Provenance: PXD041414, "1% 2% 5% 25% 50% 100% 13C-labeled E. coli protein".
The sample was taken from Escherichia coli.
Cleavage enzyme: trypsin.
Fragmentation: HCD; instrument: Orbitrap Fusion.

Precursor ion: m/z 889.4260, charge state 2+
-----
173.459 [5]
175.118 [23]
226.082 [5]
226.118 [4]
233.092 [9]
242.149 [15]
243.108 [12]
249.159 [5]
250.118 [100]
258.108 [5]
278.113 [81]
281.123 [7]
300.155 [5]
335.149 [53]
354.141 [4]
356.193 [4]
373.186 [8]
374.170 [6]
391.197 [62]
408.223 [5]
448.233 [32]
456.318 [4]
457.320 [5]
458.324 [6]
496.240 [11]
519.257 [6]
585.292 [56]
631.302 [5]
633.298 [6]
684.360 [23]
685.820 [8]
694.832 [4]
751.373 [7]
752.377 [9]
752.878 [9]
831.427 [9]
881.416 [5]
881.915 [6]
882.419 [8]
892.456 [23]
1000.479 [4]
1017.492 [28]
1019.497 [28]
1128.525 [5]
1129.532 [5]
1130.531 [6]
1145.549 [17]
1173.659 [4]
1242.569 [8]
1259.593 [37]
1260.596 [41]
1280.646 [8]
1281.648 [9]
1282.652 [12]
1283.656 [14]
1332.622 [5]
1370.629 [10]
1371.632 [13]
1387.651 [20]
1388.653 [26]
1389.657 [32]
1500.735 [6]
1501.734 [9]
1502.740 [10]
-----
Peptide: NYLQNQEGFVHIC[+57.0215]R
Match confidence: firm
Competing matches: none in contention
Elemental formula: C77H116N24O23S
Theoretical neutral mass: 1776.8366 Da
Precursor mass error: +0.5 ppm
Matched intensity: 77%
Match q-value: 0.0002
Taxon: Escherichia coli
Neutral mass: 1776.837 Da
Peak assignments: 175.118 [y1+] | 335.149 [y2+] | 448.233 [y3+] | 585.292 [y4+] | 684.360 [y5+] | 831.427 [y6+] | 1017.492 [y8+] | 1145.549 [y9+] | 1259.593 [y10+] | 1387.651 [y11+] | 1500.735 [y12+] | 278.113 [b2+] | 391.197 [b3+] | 519.257 [b4+] | 633.298 [b5+] | 1128.525 [y9-NH3+] | 1242.569 [y10-NH3+] | 1370.629 [y11-NH3+] | 685.820 [y11-NH3++] | 373.186 [b3-H2O+] | 374.170 [b3-NH3+] | 250.118 [a2+] | 242.149 [internal LQ] | 243.108 [internal QN] | 258.108 [internal QE] | 356.193 [internal LQN] | 1129.532 [y9-NH3+ isotope] | 1130.531 [y9-NH3+ 2nd isotope] | 1260.596 [y10+ isotope] | 1371.632 [y11-NH3+ isotope] | 1388.653 [y11+ isotope] | 1389.657 [y11+ 2nd isotope] | 1501.734 [y12+ isotope] | 1502.740 [y12+ 2nd isotope]